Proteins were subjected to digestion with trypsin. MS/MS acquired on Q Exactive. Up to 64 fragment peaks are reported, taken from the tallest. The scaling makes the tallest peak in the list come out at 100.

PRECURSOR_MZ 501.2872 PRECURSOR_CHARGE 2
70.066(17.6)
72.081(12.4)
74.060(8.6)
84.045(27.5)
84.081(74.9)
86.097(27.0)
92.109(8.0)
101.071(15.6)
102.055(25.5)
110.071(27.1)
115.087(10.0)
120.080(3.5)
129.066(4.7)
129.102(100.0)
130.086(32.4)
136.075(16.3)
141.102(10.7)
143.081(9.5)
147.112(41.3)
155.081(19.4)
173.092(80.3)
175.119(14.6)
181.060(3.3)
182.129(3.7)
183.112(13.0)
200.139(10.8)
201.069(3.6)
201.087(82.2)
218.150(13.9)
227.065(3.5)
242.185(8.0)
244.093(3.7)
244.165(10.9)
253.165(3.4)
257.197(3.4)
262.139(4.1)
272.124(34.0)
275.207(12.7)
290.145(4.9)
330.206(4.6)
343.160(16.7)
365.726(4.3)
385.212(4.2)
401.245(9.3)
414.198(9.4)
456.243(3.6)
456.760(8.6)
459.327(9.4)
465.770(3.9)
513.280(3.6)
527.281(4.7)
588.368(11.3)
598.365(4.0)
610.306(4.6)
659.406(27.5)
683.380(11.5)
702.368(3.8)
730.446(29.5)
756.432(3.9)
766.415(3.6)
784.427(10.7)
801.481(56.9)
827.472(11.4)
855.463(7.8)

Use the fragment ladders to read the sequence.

Given a precursor m/z of 501.2872 and a charge of 2+, the neutral mass equals 1000.560 Da.

From the C-terminus, the y series, with water plus one proton (19.018) as its origin:
y1 147.112: +128.094 = K
y2 275.207: +128.095 = K
y4 459.327: +184.120 = perhaps A + L/I (order unknown)
y5 588.368: +129.041 = E
y6 659.406: +71.038 = A
y7 730.446: +71.040 = A
y8 801.481: +71.035 = A
Subtracting the last y ion from MH+: 200.09 = perhaps A + E (order unknown)

b series from the N-terminal end, starting value H+ (1.007):
b2 201.087: +200.080 = perhaps A + E (order unknown)
b3 272.124: +71.037 = A
b4 343.160: +71.036 = A
b5 414.198: +71.038 = A
b 855.463: +441.265 = a gap, not read here
From: last b ion; to: whole peptide (MH+ - H2O); difference: 128.09 = K

Sequence with mass gaps: {200.080}AAAE{184.120}KK.

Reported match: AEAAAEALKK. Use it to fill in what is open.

AE accounts for the 200.080 gap (calc. 200.080).
AL accounts for the 184.120 gap (calc. 184.121).
Peptide mass: 1000.555 Da (calculated).

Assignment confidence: almost certain
Fragment assignments:
129.102  y1-H2O
201.087  b2
173.092  a2
84.081  Imm-K-NH3
801.481  y8
147.112  y1
272.124  b3
130.086  y1-NH3
730.446  y7
659.406  y6
84.045  Imm-E-H2O
86.097  Imm-L/I
102.055  Imm-E
343.160  b4
275.207  y2
588.368  y5
115.087  int. AA-CO
143.081  int. AA
414.198  b5
459.327  y4
401.245  y8 2+
456.760  y9-H2O 2+
242.185  int. LK
855.463  b9
330.206  y6 2+
365.726  y7 2+
465.770  y9 2+
257.197  y2-H2O